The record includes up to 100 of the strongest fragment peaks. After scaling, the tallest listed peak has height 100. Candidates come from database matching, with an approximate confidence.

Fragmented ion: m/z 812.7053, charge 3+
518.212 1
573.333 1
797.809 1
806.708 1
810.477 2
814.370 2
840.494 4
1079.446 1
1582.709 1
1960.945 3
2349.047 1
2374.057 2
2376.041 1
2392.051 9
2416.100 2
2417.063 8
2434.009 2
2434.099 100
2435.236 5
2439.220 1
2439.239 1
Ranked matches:
1. C[Carbamidomethyl]PDTPANVTVDANGC[Carbamidomethyl]PAVAEVVR with an aluminium ion in place of three protons (+23.958 Da) (unlocalised), 40%
Fragment annotation:
m/z 573.333: y5
m/z 840.494: y8
m/z 806.708: prec-H2O+++

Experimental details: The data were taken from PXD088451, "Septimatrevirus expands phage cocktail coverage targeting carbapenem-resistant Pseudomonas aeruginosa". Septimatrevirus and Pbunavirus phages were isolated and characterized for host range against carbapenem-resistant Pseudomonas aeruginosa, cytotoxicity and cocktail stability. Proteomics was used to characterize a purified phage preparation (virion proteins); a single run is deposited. The digest was prepared with trypsin. Instrument used: timsTOF HT.